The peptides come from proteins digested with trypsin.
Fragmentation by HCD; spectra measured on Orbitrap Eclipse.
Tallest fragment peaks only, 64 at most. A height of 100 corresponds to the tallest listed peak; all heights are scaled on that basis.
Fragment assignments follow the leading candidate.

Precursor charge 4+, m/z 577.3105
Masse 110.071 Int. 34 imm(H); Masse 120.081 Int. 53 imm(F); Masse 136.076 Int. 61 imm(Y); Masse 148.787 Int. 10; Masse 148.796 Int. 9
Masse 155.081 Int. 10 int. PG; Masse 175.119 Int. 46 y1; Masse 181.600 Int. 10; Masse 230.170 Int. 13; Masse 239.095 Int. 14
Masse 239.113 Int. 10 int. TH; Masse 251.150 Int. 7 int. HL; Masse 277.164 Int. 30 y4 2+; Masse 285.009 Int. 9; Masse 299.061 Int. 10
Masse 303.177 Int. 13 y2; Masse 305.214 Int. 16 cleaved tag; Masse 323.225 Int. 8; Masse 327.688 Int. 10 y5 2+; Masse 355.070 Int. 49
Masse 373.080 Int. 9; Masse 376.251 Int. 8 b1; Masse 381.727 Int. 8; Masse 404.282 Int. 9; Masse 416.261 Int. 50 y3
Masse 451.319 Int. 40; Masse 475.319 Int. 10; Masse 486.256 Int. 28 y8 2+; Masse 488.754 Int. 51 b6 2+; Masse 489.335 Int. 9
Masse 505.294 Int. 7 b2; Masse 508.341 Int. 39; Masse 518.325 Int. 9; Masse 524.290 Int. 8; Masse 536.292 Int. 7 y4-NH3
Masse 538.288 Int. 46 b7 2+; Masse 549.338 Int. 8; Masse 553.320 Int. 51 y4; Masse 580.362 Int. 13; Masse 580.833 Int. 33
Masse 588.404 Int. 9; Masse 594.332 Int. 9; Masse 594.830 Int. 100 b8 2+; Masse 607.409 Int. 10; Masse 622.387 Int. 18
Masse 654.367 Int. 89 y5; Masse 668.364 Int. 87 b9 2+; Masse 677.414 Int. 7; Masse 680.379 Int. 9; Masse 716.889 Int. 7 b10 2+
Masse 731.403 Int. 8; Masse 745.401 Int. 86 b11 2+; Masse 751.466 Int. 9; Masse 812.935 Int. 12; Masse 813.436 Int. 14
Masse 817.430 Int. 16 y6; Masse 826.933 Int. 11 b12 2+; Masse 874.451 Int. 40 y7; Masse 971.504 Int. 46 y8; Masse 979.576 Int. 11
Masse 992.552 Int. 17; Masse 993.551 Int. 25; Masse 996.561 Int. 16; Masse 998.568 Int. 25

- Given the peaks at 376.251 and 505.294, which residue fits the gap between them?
  The two peaks differ by 129.043; this matches glutamate (E), residue mass 129.043.

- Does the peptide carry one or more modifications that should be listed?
  Yes. On the peptide: a TMTpro tag on the N-terminus.

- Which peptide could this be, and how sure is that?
  [TMTpro]-AEAERDVLFPGYTHLQR 99%

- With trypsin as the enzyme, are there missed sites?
  Yes: after R5 (1 in all).

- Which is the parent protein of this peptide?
  Argininosuccinate lyase (Asl, Q91YI0), residues 147 to 163.

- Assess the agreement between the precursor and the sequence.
  Expected m/z 577.3108; deviation -0.5 ppm.